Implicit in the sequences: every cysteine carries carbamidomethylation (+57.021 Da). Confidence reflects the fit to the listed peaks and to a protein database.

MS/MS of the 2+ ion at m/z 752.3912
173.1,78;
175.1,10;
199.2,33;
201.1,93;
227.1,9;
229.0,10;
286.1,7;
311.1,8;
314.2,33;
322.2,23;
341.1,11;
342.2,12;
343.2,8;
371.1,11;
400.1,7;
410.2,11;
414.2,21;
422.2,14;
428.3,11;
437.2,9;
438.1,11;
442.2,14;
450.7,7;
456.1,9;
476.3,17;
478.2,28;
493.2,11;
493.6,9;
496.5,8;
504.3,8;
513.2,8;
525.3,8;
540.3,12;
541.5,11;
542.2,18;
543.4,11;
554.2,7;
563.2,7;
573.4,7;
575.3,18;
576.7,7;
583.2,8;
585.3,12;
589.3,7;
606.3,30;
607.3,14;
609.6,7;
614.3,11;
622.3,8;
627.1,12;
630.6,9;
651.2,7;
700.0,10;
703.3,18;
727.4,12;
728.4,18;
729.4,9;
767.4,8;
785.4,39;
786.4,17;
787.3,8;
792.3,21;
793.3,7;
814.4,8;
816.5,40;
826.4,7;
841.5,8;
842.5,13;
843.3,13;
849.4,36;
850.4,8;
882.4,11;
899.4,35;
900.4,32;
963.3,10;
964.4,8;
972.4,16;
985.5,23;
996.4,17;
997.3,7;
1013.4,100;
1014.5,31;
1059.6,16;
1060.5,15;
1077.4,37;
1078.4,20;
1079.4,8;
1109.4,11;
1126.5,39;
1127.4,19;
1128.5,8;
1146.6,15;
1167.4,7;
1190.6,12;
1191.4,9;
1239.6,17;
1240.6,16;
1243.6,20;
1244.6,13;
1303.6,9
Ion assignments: 175.1 y1; 478.2 y4; 606.3 y5; 792.3 y6; 849.4 y7; 963.3 y8; 1077.4 y9; 1190.6 y10; 1303.6 y11; 201.1 b2; 314.2 b3; 589.3 y5-NH3; 173.1 a2; 286.1 a3; 513.2 a5; 607.3 y5 isotope; 793.3 y6 isotope; 850.4 y7 isotope; 1078.4 y9 isotope; 1191.4 y10 isotope
Likeliest peptide: TVIINNGWQGM(ox)VR
Certainty: 99%
Mass error: +1.0 ppm
Matched intensity: 29%
Bonds covered: 9 of 12
Protein's organism: Trichodesmium erythraeum
Neutral mass: 1502.768 Da

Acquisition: Biological source: Trichodesmium erythraeum IMS101. Sample conditions: strain: IMS101. Digestion of the proteins employed trypsin. Source instrument: Orbitrap Fusion. Low-resolution MS/MS; allow 0.5 m/z on fragment masses.